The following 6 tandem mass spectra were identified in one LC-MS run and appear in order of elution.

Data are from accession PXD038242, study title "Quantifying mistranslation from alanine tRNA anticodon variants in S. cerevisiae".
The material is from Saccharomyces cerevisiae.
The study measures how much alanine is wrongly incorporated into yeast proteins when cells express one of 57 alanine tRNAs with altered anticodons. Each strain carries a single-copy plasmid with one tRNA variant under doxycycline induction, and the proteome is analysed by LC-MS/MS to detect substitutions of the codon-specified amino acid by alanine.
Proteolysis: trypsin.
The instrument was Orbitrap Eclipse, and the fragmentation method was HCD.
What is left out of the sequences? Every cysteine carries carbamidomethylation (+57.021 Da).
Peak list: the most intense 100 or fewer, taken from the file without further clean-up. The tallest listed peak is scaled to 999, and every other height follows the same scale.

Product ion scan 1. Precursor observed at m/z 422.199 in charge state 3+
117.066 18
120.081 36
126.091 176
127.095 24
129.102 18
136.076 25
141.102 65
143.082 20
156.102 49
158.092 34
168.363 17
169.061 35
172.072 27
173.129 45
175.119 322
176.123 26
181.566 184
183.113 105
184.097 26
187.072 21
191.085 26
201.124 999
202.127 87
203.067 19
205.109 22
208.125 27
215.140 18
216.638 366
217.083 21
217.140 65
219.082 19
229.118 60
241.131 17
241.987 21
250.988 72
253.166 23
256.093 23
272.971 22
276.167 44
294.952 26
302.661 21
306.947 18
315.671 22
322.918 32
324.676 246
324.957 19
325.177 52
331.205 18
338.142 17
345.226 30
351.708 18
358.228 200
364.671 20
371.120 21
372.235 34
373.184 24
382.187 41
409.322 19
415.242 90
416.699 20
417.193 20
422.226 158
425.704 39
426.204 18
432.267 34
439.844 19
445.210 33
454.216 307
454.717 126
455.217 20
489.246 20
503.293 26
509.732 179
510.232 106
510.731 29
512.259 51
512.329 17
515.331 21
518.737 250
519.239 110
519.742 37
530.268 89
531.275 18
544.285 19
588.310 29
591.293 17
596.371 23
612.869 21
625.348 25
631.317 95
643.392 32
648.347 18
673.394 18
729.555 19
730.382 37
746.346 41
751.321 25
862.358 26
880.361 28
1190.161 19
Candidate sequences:
  DLEGSDTDTRR | 0.99
Matched intensity: 64%; Source protein: Importin alpha re-exporter (CSE1, P33307); Residues: 368-378; Observed mass: 1263.575 Da
Peak assignments: 175.119 = y1 +R, 432.267 = y3 +TR, 216.638 = y3(2+), 648.347 = y5 +TD, 324.676 = y5(2+), 382.187 = y6(2+) +D, 425.704 = y7(2+) +S, 454.216 = y8(2+) +G, 518.737 = y9(2+) +E, 229.118 = b2 +DL, 158.092 = y1-NH3, 415.242 = y3-NH3, 208.125 = y3-NH3(2+), 530.268 = y4-NH3, 631.317 = y5-NH3, 315.671 = y5-H2O(2+), 746.346 = y6-NH3, 373.184 = y6-H2O(2+), 416.699 = y7-H2O(2+), 417.193 = y7-NH3(2+), 445.210 = y8-H2O(2+), 509.732 = y9-H2O(2+), 201.124 = a2, 169.061 = int. EG-H2O, 187.072 = int. EG, 203.067 = int. SD, 217.083 = int. DT, 176.123 = y1 iso1, 202.127 = a2 iso1, 217.140 = y3(2+) iso1, 325.177 = y5(2+) iso1, 426.204 = y7(2+) iso1, 454.717 = y8(2+) iso1, 455.217 = y8(2+) iso2, 510.232 = y9-H2O(2+) iso1, 510.731 = y9-H2O(2+) iso2, 519.239 = y9(2+) iso1, 519.742 = y9(2+) iso2, 531.275 = y4-NH3 iso1

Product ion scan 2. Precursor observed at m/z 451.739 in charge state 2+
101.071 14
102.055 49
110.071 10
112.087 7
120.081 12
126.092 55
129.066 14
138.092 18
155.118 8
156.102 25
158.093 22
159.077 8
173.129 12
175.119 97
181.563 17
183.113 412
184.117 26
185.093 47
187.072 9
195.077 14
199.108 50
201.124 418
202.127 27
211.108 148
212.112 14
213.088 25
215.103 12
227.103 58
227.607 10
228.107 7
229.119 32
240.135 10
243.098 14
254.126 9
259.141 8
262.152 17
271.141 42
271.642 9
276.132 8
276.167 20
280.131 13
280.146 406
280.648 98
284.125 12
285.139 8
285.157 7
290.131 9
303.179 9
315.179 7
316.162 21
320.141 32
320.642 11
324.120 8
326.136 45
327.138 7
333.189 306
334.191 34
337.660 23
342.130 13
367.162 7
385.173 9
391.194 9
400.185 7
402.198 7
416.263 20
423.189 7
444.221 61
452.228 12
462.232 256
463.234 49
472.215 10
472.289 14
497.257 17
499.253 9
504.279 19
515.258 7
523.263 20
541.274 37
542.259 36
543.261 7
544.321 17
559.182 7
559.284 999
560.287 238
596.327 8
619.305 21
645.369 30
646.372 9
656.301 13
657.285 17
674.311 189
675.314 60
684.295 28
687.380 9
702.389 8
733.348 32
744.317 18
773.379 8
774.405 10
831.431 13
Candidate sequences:
  AGETQLQR | 0.90
Matched intensity: 6%; Source protein: Quinidine resistance protein 3 (QDR3, P38227); Residues: 368-375; Observed mass: 901.463 Da
Peak assignments: 175.119 = y1 +R, 303.179 = y2 +Q, 416.263 = y3 +L, 544.321 = y4 +Q, 645.369 = y5 +T, 774.405 = y6 +E, 831.431 = y7 +G, 129.066 = b2 +AG, 158.093 = y1-NH3, 101.071 = a2, 102.055 = imm(E), 112.087 = imm(R-NH3), 646.372 = y5 iso1
Apparently also in the isolation window: EVDPEGTR, charge 2, m/z 451.72; its peaks: 229.119 = b2, 276.167 = y2, 333.189 = y3, 462.232 = y4, 559.284 = y5, 674.311 = y6, 773.379 = y7

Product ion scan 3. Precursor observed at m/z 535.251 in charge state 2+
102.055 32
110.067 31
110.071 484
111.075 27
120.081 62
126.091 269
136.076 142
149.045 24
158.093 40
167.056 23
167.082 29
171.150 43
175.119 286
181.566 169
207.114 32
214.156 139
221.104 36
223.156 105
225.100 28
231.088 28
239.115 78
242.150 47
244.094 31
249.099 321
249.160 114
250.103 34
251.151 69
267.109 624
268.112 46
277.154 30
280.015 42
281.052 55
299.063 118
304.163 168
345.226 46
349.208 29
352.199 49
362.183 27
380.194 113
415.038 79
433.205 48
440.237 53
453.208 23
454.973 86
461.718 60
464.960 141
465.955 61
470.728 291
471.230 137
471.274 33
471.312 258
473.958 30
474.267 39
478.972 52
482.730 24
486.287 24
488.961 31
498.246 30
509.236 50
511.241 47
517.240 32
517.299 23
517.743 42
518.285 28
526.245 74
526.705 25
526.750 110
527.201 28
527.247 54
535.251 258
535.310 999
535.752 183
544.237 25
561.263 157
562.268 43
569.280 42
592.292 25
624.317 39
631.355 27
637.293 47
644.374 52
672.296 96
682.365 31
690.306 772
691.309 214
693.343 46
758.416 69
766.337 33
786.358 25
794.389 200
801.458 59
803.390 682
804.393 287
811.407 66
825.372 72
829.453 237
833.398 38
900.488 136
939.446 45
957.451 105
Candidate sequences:
  [Acetyl]-SHIEQEER | 0.99
Matched intensity: 53%; Source protein: DNA repair protein RAD5 (RAD5, P32849); Residues: 2-9; Observed mass: 1068.487 Da
Peak assignments: 175.119 = y1 +R, 304.163 = y2 +E, 433.205 = y3 +E, 561.263 = y4 +Q, 690.306 = y5 +E, 803.390 = y6 +I, 470.728 = y7(2+) +H, 267.109 = b2 +[Acetyl]-SH, 380.194 = b3 +I, 509.236 = b4 +E, 637.293 = b5 +Q, 766.337 = b6 +E, 158.093 = y1-NH3, 544.237 = y4-NH3, 672.296 = y5-H2O, 786.358 = y6-NH3, 249.099 = b2-H2O, 362.183 = b3-H2O, 102.055 = a1, 239.115 = a2, 352.199 = a3, 526.245 = prec-H2O(2+), 535.251 = prec(2+), 223.156 = int. HI-CO, 251.151 = int. HI, 110.071 = imm(H), 111.075 = imm(H) iso1, 250.103 = b2-H2O iso1, 268.112 = b2 iso1, 471.230 = y7(2+) iso1, 535.752 = prec(2+) iso1, 562.268 = y4 iso1, 691.309 = y5 iso1, 804.393 = y6 iso1

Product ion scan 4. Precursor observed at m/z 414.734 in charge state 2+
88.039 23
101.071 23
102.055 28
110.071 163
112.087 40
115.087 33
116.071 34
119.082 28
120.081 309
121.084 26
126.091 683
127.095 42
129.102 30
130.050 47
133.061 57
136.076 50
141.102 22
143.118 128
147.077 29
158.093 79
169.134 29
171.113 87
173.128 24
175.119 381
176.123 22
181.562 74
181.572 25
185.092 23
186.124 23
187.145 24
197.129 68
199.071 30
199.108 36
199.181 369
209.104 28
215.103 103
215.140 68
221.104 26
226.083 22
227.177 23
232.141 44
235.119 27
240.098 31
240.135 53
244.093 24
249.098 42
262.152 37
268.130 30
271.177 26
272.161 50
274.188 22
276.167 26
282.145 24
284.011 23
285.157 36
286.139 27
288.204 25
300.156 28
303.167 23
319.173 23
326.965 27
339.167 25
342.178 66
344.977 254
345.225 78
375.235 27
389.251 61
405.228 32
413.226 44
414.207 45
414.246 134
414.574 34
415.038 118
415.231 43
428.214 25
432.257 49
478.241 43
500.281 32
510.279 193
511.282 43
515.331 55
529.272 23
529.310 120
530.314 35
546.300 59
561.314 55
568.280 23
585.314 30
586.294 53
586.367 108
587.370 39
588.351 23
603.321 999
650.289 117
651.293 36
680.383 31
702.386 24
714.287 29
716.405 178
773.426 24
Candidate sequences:
  K[Acetyl]EPLGSR | 0.90
Matched intensity: 26%; Source protein: Leucine aminopeptidase 2 (LAP2, Q10740); Residues: 133-139; Observed mass: 827.453 Da
Peak assignments: 175.119 = y1 +R, 262.152 = y2 +S, 319.173 = y3 +G, 432.257 = y4 +L, 529.310 = y5 +P, 300.156 = b2 +K[Acetyl]E, 158.093 = y1-NH3, 414.246 = y4-H2O, 282.145 = b2-H2O, 143.118 = a1, 272.161 = a2, 102.055 = imm(E), 112.087 = imm(R-NH3), 126.091 = imm(K(ac)-NH3), 127.095 = imm(K(ac)-NH3) iso1, 176.123 = y1 iso1, 530.314 = y5 iso1

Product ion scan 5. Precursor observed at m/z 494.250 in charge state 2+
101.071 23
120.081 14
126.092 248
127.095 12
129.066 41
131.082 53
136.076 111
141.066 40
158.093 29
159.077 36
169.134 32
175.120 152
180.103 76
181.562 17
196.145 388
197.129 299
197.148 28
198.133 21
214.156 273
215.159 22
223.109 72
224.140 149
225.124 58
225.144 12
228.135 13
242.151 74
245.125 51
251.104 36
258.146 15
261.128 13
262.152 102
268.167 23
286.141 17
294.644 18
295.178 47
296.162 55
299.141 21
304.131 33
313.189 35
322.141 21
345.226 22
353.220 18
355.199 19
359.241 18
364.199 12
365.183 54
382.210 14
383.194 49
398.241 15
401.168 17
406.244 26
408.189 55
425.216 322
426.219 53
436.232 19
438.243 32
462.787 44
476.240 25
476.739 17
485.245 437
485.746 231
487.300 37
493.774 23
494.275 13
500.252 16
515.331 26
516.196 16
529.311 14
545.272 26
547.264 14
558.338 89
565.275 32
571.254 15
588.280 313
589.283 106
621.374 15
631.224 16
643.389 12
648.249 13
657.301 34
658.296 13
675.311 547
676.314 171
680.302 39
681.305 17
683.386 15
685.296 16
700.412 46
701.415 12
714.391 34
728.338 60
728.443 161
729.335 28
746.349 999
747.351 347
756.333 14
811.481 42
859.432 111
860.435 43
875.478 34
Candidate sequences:
  QLASYYSR | 0.99
Matched intensity: 70%; Source protein: 26S proteasome regulatory subunit RPN1 (RPN1, P38764); Residues: 833-840; Observed mass: 986.485 Da
Peak assignments: 175.120 = y1 +R, 262.152 = y2 +S, 425.216 = y3 +Y, 588.280 = y4 +Y, 294.644 = y4(2+), 675.311 = y5 +S, 746.349 = y6 +A, 859.432 = y7 +L, 242.151 = b2 +QL, 313.189 = b3 +A, 158.093 = y1-NH3, 245.125 = y2-NH3, 408.189 = y3-NH3, 571.254 = y4-NH3, 657.301 = y5-H2O, 728.338 = y6-H2O, 224.140 = b2-H2O, 225.124 = b2-NH3, 295.178 = b3-H2O, 296.162 = b3-NH3, 382.210 = b4-H2O, 383.194 = b4-NH3, 545.272 = b5-H2O, 101.071 = a1, 214.156 = a2, 485.245 = prec-H2O(2+), 131.082 = int. AS-CO, 141.066 = int. AS-H2O, 159.077 = int. AS, 223.109 = int. SY-CO, 251.104 = int. SY, 304.131 = int. ASY-H2O, 322.141 = int. ASY, 136.076 = imm(Y), 215.159 = a2 iso1, 225.144 = b2-H2O iso1, 426.219 = y3 iso1, 485.746 = prec-H2O(2+) iso1, 589.283 = y4 iso1, 676.314 = y5 iso1, 729.335 = y6-H2O iso1, 747.351 = y6 iso1, 860.435 = y7 iso1

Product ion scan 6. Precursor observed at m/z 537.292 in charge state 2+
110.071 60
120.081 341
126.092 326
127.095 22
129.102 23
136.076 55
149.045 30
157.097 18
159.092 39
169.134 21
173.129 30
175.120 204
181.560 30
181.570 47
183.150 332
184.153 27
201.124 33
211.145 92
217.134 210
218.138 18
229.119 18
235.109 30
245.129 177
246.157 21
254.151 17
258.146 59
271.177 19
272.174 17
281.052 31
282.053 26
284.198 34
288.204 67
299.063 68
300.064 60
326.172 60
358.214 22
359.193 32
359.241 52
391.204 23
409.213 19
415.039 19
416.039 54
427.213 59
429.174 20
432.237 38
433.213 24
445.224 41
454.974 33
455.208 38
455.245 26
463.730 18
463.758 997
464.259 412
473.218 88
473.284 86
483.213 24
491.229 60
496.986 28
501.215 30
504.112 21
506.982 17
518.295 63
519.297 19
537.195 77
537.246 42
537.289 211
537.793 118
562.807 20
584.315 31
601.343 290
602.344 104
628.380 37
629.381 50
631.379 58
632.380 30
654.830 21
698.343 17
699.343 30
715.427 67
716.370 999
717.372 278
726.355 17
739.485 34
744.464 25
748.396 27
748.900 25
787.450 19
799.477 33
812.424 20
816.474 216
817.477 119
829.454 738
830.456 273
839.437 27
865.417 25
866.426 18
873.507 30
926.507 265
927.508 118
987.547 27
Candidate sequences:
  FPIDQNAIR | 0.99
Matched intensity: 70%; Source protein: Nucleoporin NUP133 (NUP133, P36161); Residues: 1102-1110; Observed mass: 1072.569 Da
Peak assignments: 175.120 = y1 +R, 288.204 = y2 +I, 359.241 = y3 +A, 473.284 = y4 +N, 601.343 = y5 +Q, 716.370 = y6 +D, 829.454 = y7 +I, 926.507 = y8 +P, 463.758 = y8(2+), 245.129 = b2 +FP, 358.214 = b3 +I, 271.177 = y2-NH3, 584.315 = y5-NH3, 699.343 = y6-NH3, 812.424 = y7-NH3, 455.245 = y8-NH3(2+), 217.134 = a2, 537.289 = prec(2+), 183.150 = int. PI-CO, 201.124 = int. ID-CO, 211.145 = int. PI, 229.119 = int. ID, 326.172 = int. PID, 429.174 = int. DQNA, 120.081 = imm(F), 184.153 = int. PI-CO iso1, 218.138 = a2 iso1, 464.259 = y8(2+) iso1, 537.793 = prec(2+) iso1, 602.344 = y5 iso1, 717.372 = y6 iso1, 830.456 = y7 iso1, 927.508 = y8 iso1